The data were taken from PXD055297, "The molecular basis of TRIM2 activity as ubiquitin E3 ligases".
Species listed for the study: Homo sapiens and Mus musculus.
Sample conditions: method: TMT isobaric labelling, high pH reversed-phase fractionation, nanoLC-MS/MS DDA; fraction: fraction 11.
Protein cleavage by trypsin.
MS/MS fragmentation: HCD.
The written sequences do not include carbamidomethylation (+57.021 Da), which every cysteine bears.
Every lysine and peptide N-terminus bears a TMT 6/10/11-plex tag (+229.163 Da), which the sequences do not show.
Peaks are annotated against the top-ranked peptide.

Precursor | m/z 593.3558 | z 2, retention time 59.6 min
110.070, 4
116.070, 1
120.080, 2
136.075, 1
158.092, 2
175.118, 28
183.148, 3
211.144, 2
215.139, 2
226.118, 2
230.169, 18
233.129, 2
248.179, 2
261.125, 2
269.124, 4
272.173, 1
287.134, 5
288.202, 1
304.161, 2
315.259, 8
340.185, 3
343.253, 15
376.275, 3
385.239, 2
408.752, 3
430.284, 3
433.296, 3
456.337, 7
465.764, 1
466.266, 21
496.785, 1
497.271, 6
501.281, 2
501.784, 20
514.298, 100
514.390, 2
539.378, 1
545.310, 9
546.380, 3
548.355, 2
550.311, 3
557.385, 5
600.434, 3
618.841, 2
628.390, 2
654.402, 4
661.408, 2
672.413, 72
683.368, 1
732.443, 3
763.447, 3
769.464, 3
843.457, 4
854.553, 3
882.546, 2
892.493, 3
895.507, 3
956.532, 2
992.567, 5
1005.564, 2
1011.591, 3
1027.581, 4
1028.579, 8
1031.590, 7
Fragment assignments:
* 175.118 = y1+
* 304.161 = y2+
* 514.298 = y4+
* 843.457 = y7+
* 343.253 = b1+
* 456.337 = b2+
* 557.385 = b3+
* 672.413 = b4+
* 769.464 = b5+
* 882.546 = b6+
* 1011.591 = b7+
* 158.092 = y1-NH3+
* 287.134 = y2-NH3+
* 497.271 = y4-NH3+
* 539.378 = b3-H2O+
* 654.402 = b4-H2O+
* 315.259 = a1+
* 854.553 = a6+
* 183.148 = int. PI-CO
* 211.144 = int. PI
* 215.139 = int. LT
* 340.185 = int. PIE
* 230.169 = intact tag
Top candidate: LLTDPIER
Estimated probability: 99%
Formula: C50[13C]4H93N12[15N]O16; Calculated mass: 1184.6968 Da; Share of listed intensity explained: 67%; Cleavages seen: 7 of 7; Precursor neutral mass: 1184.697 Da; Cleavage: one end was not made by the enzyme; Residues whose order the peaks leave open: none